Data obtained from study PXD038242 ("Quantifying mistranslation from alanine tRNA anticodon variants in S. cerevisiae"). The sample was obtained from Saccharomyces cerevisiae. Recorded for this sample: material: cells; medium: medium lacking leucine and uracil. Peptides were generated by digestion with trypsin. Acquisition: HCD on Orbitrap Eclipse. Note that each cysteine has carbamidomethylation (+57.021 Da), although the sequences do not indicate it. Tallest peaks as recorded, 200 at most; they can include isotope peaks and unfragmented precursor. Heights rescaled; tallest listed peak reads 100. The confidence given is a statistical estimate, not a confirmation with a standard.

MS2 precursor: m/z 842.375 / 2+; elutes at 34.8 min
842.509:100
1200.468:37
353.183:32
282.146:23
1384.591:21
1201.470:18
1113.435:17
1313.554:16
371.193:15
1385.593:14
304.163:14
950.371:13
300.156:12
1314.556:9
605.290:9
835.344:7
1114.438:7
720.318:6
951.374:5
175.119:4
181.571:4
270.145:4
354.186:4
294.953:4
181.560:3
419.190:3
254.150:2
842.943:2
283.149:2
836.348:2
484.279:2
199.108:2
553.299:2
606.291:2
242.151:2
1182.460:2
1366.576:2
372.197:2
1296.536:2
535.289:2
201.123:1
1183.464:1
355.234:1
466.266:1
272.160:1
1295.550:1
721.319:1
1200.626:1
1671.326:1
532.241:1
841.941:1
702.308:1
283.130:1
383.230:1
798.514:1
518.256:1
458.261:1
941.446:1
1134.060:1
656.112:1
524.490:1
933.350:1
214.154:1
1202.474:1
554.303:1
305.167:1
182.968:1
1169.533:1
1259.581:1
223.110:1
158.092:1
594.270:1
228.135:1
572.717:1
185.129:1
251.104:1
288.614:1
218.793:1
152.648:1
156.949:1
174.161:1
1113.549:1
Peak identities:
158.092 y1-17
175.119 y1
185.129 int AL
201.123 int LS
214.154 int K(ac)A-28
223.110 int SY-28
242.151 int K(ac)A
251.104 int SY
272.160 a2
282.146 b2-18
283.130 b2-17
283.149 b2-18 13C
300.156 b2
304.163 y2
305.167 y2 13C
353.183 b3-18
354.186 b3-18 13C
355.234 int K(ac)AL
371.193 b3
372.197 b3 13C
419.190 y3
466.266 b4-18
484.279 b4
518.256 y4
553.299 b5-18
554.303 b5-18 13C
605.290 y5
606.291 y5 13C
702.308 y6-18
720.318 y6
721.319 y6 13C
835.344 y7
836.348 y7 13C
933.350 y8-17
950.371 y8
951.374 y8 13C
1113.435 y9
1114.438 y9 13C
1182.460 y10-18
1183.464 y10-18 13C
1200.468 y10
1201.470 y10 13C
1202.474 y10 13C2
1295.550 y11-18
1296.536 y11-17
1313.554 y11
1314.556 y11 13C
1366.576 y12-18
1384.591 y12
1385.593 y12 13C
Peptide candidates:
* EK(ac)ALSYDDDSVDER: 98%
Modifications: acetylation on K2
Elemental formula: C69H106N18O31
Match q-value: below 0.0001
From protein: Putative ATP-dependent RNA helicase YLR419W (YLR419W, Q06698)
Taxon: Saccharomyces cerevisiae
Observed mass: 1682.735 Da